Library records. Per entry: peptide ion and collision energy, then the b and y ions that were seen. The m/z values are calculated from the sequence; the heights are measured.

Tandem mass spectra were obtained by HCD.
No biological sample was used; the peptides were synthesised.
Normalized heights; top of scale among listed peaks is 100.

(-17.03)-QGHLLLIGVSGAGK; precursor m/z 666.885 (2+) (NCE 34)
147.113(6) <y1+>
204.134(21) <y2+>
275.171(9) <y3+>
306.120(100) <b3+>
332.193(18) <y4+>
419.204(99) <b4+>
518.293(7) <y6+>
532.288(68) <b5+>
575.315(50) <y7+>
582.859(3) <y12++>
645.372(32) <b6+>
688.399(35) <y8+>
758.456(7) <b7+>
801.483(36) <y9+>
815.477(7) <b8+>
914.567(28) <y10+>
1027.651(7) <y11+>

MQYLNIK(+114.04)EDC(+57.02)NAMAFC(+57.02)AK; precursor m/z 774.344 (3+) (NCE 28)
147.113(11) <y1+>
218.150(13) <y2+>
260.106(100) <b2+>
378.181(34) <y3+>
423.170(36) <b3+>
525.249(30) <y4+>
536.254(8) <b4+>
536.722(4) <y9++>
596.286(47) <y5+>
650.297(9) <b5+>
727.327(57) <y6+>
762.334(4) <b11++>
763.381(14) <b6+>
779.826(36) <y12++>
798.364(33) <y7+>
836.368(23) <y13++>
893.389(25) <y14++>
912.407(28) <y8+>
949.932(20) <y15++>
1005.519(5) <b7+>
1031.463(47) <y16++>
1072.437(16) <y9+>
1187.464(27) <y10+>
1316.507(42) <y11+>
1558.645(19) <y12+>

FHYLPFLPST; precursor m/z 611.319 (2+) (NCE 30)
120.066(3) <y1+>
207.098(8) <y2+>
285.135(18) <b2+>
304.150(100) <y3+>
329.671(1) <b5++>
403.205(1) <b6++>
417.234(4) <y4+>
448.198(37) <b3+>
459.747(2) <b7++>
561.282(31) <b4+>
658.335(3) <b5+>
661.356(2) <y6+>
805.403(30) <b6+>
918.487(36) <b7+>

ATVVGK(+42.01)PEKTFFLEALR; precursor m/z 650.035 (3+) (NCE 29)
173.092(14) <b2+>
175.119(3) <y1+>
272.160(9) <b3+>
359.240(7) <y3+>
371.229(4) <b4+>
488.283(13) <y4+>
562.827(7) <y9++>
598.356(2) <b6+>
601.367(13) <y5+>
627.348(2) <y10++>
675.874(63) <y11++>
748.435(21) <y6+>
760.927(14) <y12++>
789.438(83) <y13++>
838.972(100) <y14++>
888.506(52) <y15++>
895.504(10) <y7+>
939.030(3) <y16++>
996.551(13) <y8+>
1053.594(2) <b10+>
1124.646(4) <y9+>
1253.689(2) <y10+>
1350.742(25) <y11+>

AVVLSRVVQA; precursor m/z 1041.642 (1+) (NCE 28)
171.113(8) <b2+>
270.181(26) <b3+>
383.265(21) <b4+>
470.297(11) <b5+>
626.398(47) <b6+>
725.467(15) <b7+>
824.535(14) <b8+>
952.594(65) <b9+>
970.604(100) <y9+>

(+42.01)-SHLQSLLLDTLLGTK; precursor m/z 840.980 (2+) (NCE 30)
147.113(8) <y1+>
248.160(7) <y2+>
267.109(100) <b2+>
305.182(28) <y3+>
380.193(60) <b3+>
418.266(21) <y4+>
467.771(3) <b8++>
508.251(43) <b4+>
531.350(8) <y5+>
575.809(6) <b10++>
595.283(16) <b5+>
632.398(21) <y6+>
708.367(14) <b6+>
747.425(19) <y7+>
776.459(24) <y14++>
821.452(24) <b7+>
860.509(27) <y8+>
934.536(9) <b8+>
973.593(32) <y9+>
1049.563(11) <b9+>
1086.677(15) <y10+>
1150.610(6) <b10+>
1173.709(40) <y11+>
1301.767(39) <y12+>
1414.852(19) <y13+>